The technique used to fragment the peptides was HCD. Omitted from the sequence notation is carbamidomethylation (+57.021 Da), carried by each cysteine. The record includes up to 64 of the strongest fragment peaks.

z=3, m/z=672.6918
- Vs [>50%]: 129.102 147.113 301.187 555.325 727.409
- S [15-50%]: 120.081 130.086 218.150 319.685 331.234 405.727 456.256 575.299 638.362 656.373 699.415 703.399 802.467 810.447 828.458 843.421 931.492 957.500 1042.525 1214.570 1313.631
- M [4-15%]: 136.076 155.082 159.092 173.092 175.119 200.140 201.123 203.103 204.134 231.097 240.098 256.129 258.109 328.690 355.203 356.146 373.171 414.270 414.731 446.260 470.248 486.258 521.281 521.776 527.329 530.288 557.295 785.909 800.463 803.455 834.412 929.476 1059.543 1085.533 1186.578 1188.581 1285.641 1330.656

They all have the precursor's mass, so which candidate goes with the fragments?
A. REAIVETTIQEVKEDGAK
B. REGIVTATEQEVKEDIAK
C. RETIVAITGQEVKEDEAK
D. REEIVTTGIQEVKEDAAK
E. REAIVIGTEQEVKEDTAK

Selected: B, REGIVTATEQEVKEDIAK. Matched b and y ions by option: 2 for A, 18 for B, 2 for C, 2 for D and 3 for E.

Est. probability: 0.99
What each peak is:
m/z 129.102: y1-18
m/z 130.086: y1-17
m/z 147.113: y1
m/z 155.082: internal TA-18
m/z 173.092: internal TA
m/z 200.140: y2-18
m/z 201.123: y2-17
m/z 203.103: internal TE-28
m/z 218.150: y2
m/z 231.097: internal TE
m/z 240.098: internal EQ-18
m/z 258.109: internal EQ
m/z 319.685: b6-18(2+)
m/z 328.690: b6(2+)
m/z 331.234: y3
m/z 355.203: b7-18(2+)
m/z 373.171: internal KED
m/z 405.727: b8-18(2+)
m/z 414.731: b8(2+)
m/z 446.260: y4
m/z 456.256: b4
m/z 470.248: b9-18(2+)
m/z 486.258: internal EVKE
m/z 521.281: y9-18(2+)
m/z 521.776: y9-17(2+)
m/z 527.329: a5
m/z 530.288: y9(2+)
m/z 555.325: b5
m/z 557.295: y5-18
m/z 575.299: y5
m/z 638.362: b6-18
m/z 656.373: b6
m/z 699.415: a7
m/z 703.399: y6
m/z 727.409: b7
m/z 785.909: b14(2+)
m/z 800.463: a8
m/z 802.467: y7
m/z 810.447: b8-18
m/z 828.458: b8
m/z 834.412: b15-18(2+)
m/z 843.421: b15(2+)
m/z 957.500: b9